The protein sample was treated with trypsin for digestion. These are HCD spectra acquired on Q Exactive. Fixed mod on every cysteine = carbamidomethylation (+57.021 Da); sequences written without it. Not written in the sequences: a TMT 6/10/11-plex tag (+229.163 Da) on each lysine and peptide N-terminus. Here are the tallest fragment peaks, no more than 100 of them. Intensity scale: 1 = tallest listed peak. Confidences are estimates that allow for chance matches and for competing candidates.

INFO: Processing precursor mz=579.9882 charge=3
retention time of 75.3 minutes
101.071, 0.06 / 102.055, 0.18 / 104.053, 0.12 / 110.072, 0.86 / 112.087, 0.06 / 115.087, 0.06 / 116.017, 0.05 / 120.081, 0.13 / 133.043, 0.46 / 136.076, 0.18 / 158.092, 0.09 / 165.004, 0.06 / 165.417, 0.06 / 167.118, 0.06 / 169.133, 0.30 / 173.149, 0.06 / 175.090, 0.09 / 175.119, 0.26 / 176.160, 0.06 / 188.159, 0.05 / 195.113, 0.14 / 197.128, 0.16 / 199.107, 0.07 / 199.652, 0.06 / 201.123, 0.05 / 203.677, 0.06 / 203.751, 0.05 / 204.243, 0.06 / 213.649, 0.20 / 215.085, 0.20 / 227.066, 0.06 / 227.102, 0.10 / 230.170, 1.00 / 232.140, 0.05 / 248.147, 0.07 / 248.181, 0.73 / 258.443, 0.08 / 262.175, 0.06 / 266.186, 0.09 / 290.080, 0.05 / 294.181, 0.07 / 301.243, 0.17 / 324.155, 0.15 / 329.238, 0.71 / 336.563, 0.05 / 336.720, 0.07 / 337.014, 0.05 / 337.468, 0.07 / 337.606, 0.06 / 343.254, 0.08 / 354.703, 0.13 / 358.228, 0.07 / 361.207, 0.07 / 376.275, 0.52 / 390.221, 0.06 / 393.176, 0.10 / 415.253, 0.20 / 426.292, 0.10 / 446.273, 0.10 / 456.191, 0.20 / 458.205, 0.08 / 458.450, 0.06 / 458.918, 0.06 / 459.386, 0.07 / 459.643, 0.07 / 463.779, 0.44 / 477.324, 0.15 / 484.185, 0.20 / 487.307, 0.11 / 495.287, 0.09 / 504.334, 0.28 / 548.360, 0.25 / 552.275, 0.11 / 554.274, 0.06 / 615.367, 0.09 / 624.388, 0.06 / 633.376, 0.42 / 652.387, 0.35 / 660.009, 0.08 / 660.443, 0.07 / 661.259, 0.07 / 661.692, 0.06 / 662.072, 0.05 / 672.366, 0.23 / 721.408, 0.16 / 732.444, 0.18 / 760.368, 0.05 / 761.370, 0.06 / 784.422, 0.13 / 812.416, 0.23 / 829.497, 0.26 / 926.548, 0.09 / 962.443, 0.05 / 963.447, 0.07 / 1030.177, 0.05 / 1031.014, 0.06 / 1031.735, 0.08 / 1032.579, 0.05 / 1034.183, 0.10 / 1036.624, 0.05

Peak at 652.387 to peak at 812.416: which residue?
With a residue mass of 160.031, cysteine (C) with carbamidomethylation matches the gap of 160.029.

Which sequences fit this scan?
#1 VPPECPPVEQK (probable, 90%)

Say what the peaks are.
Q immonium = 101.071; E immonium = 102.055; C(cam) immonium = 133.043; tag ion = 230.170; int PPV = 294.181; a(1) = 301.243; int PPE = 324.155; b(1) = 329.238; y(1) = 376.275; y(5)^2+ = 415.253; b(2) = 426.292; y(6)^2+ = 463.779; int PPEC = 484.185; y(2)-NH3 = 487.307; y(2) = 504.334; y(3)-H2O = 615.367; a(4) = 624.388; y(3) = 633.376; b(4) = 652.387; y(4) = 732.444; a(5) = 784.422; b(5) = 812.416; y(5) = 829.497; y(6) = 926.548

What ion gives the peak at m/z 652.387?
m/z 652.387 is b(4): the first 4 residues (VPPE), charge 1+.

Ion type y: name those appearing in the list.
y1, y2, y3, y4, y5 and y6.